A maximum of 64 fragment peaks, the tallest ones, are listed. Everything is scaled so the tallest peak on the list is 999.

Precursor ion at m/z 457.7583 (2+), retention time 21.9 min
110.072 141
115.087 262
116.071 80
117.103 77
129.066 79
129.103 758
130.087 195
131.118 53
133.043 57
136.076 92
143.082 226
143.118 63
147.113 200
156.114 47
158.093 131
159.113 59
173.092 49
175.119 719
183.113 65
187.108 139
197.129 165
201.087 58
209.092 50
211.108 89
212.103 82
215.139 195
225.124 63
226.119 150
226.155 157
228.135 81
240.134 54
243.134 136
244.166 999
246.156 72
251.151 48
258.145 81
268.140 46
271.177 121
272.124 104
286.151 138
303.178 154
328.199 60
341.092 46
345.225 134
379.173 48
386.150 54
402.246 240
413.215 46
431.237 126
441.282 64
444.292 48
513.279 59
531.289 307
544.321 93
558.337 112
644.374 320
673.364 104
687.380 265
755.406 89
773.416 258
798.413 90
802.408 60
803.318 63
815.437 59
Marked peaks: 175.12 (y1) | 345.23 (y3) | 444.29 (y4) | 558.34 (y5) | 687.38 (y6) | 815.44 (y7) | 228.14 (b2) | 158.09 (y1-NH3) | 271.18 (y2-NH3) | 328.20 (y3-NH3) | 798.41 (y7-NH3) | 211.11 (b2-NH3)
Top candidate: VQENVGLR - 99%
Formula: C38H67N13O13
Theoretical neutral mass: 913.4981 Da
Precursor mass error: +4.3 ppm
Explained intensity: 21%
Backbone bonds with an ion: 6 of 7
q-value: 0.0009
Source protein: Centrosomal protein of 95 kDa (Cep95, Q8BVV7)
Precursor neutral mass: 913.502 Da
Residues whose order the peaks leave open: G6-L7

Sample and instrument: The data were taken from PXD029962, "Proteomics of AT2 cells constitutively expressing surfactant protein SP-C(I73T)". Species of origin: Mus musculus. Sample conditions: strain: C57BL/6J; material: isolated lung alveolar type 2 cells; genotype: wild type (WT/CreERT). The protease used was trypsin. How were the spectra acquired? On Q Exactive HF, using HCD.